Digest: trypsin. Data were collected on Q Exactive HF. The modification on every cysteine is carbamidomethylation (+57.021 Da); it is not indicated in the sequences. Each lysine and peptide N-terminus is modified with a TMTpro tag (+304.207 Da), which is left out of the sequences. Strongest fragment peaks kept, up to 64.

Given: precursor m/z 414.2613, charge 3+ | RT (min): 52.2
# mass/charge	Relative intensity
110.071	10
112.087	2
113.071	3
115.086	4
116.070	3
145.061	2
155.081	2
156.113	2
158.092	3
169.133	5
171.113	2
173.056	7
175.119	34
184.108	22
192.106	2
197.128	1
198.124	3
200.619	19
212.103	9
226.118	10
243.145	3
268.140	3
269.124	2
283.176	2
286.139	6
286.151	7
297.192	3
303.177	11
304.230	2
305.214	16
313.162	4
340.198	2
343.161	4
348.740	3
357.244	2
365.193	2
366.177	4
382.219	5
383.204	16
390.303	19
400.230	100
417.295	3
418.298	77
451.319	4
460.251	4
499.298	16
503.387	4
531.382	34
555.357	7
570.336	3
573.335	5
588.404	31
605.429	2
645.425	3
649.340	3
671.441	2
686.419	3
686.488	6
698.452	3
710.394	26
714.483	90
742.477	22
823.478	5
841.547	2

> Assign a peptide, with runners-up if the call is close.
LIGT[-18.0106]AVPQR (prob. 0.90)

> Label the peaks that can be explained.
175.119 y1, 303.177 y2, 400.230 y3, 200.619 y3^2, 499.298 y4, 570.336 y5, 710.394 y7, 823.478 y8, 418.298 b1, 531.382 b2, 588.404 b3, 671.441 b4, 742.477 b5, 841.547 b6, 158.092 y1-NH3, 286.151 y2-NH3, 382.219 y3-H2O, 383.204 y3-NH3, 192.106 y3-NH3^2, 390.303 a1, 503.387 a2, 714.483 a5, 155.081 internal-T[-18.0106]A, 169.133 internal-VP-CO, 171.113 internal-IG, 197.128 internal-VP, 198.124 internal-PQ-CO, 212.103 internal-GT[-18.0106]A, 226.118 internal-PQ, 112.087 imm(R-NH3), 305.214 whole tag